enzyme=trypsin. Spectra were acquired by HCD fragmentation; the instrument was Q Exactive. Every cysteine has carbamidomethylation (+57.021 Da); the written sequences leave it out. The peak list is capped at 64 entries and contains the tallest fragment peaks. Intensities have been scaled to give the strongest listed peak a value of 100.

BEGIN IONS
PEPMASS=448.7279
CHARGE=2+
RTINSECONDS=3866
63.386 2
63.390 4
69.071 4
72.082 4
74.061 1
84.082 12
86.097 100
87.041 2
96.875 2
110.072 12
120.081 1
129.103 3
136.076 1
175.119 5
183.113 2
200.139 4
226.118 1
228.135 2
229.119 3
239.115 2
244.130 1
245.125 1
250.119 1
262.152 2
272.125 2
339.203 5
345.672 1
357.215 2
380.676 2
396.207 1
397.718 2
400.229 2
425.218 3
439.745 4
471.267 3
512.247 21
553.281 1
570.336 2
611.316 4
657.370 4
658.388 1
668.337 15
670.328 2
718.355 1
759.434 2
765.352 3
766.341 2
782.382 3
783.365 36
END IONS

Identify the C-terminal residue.
It is arginine (R).

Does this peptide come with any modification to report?
Yes. Reportable: deamidation on N2.

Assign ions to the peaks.
y1+ +R (175.119), y2+ +S (262.152), y3+ +Y (425.218), y4+ +S (512.247), y5+ +V (611.316), y6+ +G (668.337), y7+ +N[Deamidated] (783.365), b2+ +IN[Deamidated] (229.119), y2-NH3+ (245.125), y7-H2O+ (765.352), y7-NH3+ (766.341), internal GVS-H2O (226.118), internal GVS (244.130), internal N[Deamidated]GV (272.125), immonium V (72.082), immonium L/I (86.097), immonium Y (136.076)

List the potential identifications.
IN[Deamidated]GVSYSR (confidence 99%)

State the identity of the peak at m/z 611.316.
At m/z 611.316: y5+, corresponding to the last 5 residues (VSYSR), charge 1+.

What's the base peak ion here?
m/z 86.097, ion immonium L/I, the immonium ion of leucine or isoleucine.

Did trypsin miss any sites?
Missed sites: 0.

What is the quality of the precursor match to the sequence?
Taking 448.7272 as the calculated m/z, the error equals +1.4 ppm.